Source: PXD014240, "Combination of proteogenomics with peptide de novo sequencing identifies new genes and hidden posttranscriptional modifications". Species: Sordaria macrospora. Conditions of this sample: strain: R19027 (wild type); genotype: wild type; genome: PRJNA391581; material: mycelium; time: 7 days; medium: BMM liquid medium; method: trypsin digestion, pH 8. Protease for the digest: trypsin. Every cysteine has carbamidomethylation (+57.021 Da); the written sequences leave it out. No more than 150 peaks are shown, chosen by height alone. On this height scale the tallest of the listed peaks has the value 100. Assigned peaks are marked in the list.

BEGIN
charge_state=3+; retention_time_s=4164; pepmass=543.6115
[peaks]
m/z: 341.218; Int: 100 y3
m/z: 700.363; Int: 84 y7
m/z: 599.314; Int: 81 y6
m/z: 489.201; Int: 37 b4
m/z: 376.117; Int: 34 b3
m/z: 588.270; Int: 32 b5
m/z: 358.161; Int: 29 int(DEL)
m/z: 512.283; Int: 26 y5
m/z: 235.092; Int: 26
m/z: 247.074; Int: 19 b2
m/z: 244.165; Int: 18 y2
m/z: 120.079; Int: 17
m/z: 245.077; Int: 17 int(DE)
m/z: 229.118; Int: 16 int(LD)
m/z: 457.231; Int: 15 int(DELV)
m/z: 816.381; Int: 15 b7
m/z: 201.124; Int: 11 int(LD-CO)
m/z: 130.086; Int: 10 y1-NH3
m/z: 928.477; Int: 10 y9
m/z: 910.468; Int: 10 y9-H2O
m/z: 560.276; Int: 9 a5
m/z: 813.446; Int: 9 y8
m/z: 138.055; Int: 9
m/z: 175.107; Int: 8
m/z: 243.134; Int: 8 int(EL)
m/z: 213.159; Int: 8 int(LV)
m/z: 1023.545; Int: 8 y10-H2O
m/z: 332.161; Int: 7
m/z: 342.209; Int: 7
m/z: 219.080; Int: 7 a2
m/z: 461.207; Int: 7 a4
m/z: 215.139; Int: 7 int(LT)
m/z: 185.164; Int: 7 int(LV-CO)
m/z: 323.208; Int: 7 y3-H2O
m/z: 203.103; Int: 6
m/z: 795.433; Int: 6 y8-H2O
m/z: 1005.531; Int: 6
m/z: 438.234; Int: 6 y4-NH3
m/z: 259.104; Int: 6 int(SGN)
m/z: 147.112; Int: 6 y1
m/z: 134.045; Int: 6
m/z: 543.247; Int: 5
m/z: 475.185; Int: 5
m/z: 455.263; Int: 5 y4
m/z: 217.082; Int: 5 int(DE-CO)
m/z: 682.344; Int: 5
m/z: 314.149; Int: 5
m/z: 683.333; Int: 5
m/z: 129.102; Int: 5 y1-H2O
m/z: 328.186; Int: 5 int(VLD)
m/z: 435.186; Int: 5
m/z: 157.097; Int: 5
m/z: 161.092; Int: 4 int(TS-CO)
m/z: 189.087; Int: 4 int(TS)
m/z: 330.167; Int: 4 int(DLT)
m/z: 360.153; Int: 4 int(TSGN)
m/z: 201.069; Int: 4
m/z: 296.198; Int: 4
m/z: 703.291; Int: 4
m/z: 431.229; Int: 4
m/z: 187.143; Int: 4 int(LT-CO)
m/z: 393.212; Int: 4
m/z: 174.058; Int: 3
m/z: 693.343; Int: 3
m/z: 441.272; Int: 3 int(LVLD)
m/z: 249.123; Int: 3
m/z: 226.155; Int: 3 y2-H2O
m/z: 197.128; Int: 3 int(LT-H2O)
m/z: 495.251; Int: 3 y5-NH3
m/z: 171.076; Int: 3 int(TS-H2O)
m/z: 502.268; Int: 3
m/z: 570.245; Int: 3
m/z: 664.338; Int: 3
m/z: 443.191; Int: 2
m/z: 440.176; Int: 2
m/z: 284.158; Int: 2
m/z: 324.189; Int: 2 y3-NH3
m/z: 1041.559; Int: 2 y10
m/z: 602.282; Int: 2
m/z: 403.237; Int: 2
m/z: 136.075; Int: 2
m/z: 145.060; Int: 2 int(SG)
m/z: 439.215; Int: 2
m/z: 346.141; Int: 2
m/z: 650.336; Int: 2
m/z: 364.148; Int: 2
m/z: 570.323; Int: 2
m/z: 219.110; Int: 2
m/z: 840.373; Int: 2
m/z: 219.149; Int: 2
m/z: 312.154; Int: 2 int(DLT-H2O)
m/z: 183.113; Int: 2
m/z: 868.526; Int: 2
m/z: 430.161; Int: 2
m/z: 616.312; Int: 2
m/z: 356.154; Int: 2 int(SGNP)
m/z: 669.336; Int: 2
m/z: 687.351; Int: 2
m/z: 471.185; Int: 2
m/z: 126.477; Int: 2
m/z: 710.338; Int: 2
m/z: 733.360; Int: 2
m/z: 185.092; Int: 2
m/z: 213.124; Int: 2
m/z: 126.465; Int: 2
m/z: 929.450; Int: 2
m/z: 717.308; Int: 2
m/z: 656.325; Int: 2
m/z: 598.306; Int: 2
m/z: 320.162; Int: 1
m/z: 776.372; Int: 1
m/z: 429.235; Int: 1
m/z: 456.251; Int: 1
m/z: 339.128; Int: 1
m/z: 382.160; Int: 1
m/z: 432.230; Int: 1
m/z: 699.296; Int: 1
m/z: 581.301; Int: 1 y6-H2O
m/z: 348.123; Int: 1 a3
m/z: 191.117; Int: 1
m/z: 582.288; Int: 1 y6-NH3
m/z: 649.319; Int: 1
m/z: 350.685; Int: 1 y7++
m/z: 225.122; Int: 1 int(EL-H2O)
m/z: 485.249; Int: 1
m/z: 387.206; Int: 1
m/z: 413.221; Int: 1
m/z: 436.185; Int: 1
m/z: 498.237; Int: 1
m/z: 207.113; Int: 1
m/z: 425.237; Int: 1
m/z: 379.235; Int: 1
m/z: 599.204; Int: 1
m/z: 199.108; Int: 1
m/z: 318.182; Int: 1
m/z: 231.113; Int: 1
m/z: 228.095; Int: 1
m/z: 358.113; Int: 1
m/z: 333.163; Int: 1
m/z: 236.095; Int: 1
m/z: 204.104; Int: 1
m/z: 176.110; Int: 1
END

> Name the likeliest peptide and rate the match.
MDELVLDLTSGNPPK (0.99)

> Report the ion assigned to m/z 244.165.
The signal at m/z 244.165 is annotated y2: the last 2 residues (PK), charge 1+.

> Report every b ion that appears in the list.
b2, b3, b4, b5 and b7.